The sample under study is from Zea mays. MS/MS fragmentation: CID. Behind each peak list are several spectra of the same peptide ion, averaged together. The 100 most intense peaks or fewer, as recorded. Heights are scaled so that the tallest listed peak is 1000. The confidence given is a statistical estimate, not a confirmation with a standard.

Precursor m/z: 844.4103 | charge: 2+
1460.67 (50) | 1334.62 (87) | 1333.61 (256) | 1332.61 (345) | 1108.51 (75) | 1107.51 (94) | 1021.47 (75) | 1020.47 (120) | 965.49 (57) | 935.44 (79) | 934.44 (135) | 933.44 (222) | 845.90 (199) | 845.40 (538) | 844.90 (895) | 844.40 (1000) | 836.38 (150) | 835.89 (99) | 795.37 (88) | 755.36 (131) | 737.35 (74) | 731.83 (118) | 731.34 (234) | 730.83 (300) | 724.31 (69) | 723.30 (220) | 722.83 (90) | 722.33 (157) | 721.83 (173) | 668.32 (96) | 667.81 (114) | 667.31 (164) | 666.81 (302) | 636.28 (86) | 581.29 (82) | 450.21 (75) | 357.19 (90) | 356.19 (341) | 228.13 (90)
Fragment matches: b2 (228.13); b3 (356.19); b3 13C (357.19); y4 (450.21); b5 (581.29); y6 (636.28); y13 2+ (666.81); y13 2+ 13C (667.31); y13 2+ 13C2 (667.81); b6 (668.32); y14-H2O 2+ (721.83); y14-H2O 2+ 13C (722.33); y14-H2O 2+ 13C2 (722.83); y7 (723.30); y7 13C (724.31); y14 2+ (730.83); y14 2+ 13C (731.34); y14 2+ 13C2 (731.83); b7-H2O (737.35); b7 (755.36); prec-NH3 2+ (835.89); y8 (836.38); prec 2+ (844.40); prec 2+ 13C (844.90); prec 2+ 13C2 (845.40); prec 2+ 13C3 (845.90); y9 (933.44); y9 13C (934.44); y9 13C2 (935.44); b9 (965.49); y10 (1020.47); y10 13C (1021.47); y11 (1107.51); y11 13C (1108.51); y13 (1332.61); y13 13C (1333.61); y13 13C2 (1334.62); y14 (1460.67)
Call: VQQPQSSPISGESSEK (0.99)
Modifications: none; Molecular formula: C69H114N20O29; Calculated monoisotopic mass: 1686.8061 Da; Intensity explained: 99%; Order not shown by the fragments: V1-Q2, P4-Q5, G11-E12, S13-K16